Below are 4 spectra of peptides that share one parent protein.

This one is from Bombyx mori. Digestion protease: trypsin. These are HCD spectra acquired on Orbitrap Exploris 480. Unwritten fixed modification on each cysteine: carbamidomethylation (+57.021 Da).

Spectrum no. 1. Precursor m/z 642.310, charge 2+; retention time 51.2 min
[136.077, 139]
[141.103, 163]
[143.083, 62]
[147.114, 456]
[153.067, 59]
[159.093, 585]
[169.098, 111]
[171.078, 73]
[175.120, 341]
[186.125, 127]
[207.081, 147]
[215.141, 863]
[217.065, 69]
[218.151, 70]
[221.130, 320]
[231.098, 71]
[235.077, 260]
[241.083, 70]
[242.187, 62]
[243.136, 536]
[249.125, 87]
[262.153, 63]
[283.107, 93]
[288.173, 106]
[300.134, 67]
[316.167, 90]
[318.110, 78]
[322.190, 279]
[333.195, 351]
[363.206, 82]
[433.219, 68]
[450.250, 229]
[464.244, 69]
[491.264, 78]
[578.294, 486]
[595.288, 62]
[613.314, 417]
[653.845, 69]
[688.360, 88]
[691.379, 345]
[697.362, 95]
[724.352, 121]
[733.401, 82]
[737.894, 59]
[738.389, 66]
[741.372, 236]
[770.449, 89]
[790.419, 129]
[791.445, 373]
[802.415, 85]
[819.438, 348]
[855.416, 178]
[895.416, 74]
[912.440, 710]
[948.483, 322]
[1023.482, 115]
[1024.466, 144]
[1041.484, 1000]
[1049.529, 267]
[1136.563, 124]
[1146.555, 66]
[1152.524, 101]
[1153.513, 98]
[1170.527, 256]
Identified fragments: 1041.484 = y8 | 215.141 = a2 | 912.440 = y7 | 243.136 = b2 | 613.314 = y4 | 175.120 = y1 | 322.190 = y2 | 1170.527 = y9 | 741.372 = y5 | 450.250 = y3 | 855.416 = y6 | 136.077 = imm Y | 724.352 = y5-NH3 | 1152.524 = y9-H2O | 895.416 = y7-NH3 | 433.219 = y3-NH3 | 300.134 = internal-GNQ
Peptide: LEEGNQYQFR [very strong]

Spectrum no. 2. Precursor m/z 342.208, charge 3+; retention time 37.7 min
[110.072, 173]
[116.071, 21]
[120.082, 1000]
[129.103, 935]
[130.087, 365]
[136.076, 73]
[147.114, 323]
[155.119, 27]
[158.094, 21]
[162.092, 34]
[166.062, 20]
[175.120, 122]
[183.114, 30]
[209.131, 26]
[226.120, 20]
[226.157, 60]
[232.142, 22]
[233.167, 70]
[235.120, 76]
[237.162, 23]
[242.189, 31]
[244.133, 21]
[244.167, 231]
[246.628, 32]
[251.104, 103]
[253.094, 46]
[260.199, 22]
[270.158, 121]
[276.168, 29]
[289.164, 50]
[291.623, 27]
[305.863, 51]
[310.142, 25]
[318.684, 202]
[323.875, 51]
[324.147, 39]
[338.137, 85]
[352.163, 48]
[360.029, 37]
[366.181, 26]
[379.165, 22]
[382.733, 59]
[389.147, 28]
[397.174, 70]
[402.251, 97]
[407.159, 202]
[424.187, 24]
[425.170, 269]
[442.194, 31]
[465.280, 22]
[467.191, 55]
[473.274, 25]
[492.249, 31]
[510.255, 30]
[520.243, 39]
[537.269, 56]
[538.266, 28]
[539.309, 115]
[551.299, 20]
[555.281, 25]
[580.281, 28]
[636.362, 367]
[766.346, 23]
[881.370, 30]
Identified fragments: 120.082 = imm F | 636.362 = y5 | 318.684 = y5^2+ | 110.072 = imm H | 175.120 = y1 | 270.158 = y4^2+ | 539.309 = y4 | 402.251 = y3 | 233.167 = a2 | 382.733 = y6^2+ | 289.164 = y2 | 158.094 = y1-NH3
Peptide: FLKPHINR [very strong]

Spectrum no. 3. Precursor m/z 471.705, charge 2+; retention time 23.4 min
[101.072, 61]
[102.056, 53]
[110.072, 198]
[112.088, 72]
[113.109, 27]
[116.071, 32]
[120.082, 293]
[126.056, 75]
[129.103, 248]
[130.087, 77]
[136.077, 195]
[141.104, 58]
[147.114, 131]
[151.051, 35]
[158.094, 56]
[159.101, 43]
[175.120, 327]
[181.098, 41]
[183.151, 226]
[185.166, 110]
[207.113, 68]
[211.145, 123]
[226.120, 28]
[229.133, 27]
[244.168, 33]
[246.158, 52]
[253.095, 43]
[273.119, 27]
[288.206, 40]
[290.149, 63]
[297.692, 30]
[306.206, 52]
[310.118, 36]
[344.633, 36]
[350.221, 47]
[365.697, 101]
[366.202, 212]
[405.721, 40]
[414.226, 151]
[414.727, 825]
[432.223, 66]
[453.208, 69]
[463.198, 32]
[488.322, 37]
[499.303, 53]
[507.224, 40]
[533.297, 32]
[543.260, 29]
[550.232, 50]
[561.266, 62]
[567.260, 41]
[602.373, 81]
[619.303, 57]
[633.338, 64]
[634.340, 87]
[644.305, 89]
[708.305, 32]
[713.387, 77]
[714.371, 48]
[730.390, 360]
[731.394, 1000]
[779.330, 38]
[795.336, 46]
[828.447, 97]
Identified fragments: 175.120 = y1 | 120.082 = imm F | 644.305 = y6-CH4SO | 112.088 = imm R-NH3 | 207.113 = a2 | 432.223 = y4 | 561.266 = y5 | 158.094 = y1-NH3 | 102.056 = imm E | 246.158 = y2 | 795.336 = y7 | 463.198 = precursor-NH3^2+ | 708.305 = y6 | 543.260 = y5-H2O | 229.133 = y2-NH3
Peptide: FSM(+15.99)EGEAR [very strong]

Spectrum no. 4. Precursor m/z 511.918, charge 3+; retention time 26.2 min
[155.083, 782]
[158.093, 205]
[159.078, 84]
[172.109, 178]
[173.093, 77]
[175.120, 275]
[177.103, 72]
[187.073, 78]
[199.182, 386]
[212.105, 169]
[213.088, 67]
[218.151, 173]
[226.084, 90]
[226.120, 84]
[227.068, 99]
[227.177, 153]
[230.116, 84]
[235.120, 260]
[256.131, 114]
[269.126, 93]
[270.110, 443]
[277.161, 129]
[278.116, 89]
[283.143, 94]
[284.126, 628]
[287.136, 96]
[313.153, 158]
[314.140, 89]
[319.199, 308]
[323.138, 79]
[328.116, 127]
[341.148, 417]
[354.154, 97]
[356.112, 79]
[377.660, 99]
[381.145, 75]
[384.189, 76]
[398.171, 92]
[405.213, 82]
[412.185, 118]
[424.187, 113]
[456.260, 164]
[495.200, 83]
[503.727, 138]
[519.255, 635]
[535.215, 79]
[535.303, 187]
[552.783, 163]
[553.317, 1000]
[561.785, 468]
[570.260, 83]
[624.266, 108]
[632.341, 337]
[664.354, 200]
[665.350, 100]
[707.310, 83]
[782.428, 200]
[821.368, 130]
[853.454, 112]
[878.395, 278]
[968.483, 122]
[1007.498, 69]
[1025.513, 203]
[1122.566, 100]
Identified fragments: 553.317 = y5 | 284.126 = internal-PGE | 561.785 = y11^2+ | 270.110 = internal-PGD | 341.148 = internal-GPGE | 319.199 = y3 | 1025.513 = y10 | 782.428 = y7 | 664.354 = y6-NH3 | 535.303 = y5-H2O | 218.151 = y2 | 212.105 = internal-GPG | 456.260 = y4 | 552.783 = y11-H2O^2+ | 277.161 = y5^2+ | 968.483 = y9 | 412.185 = b5 | 853.454 = y8 | 1122.566 = y11 | 283.143 = b4 | 226.120 = b3 | 570.260 = internal-PGDATQ | 384.189 = a5 | 1007.498 = y10-H2O
Peptide: AGPGEPGDATQPHTAK [very strong]

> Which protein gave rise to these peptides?
Hemolin (A0A8R2M820).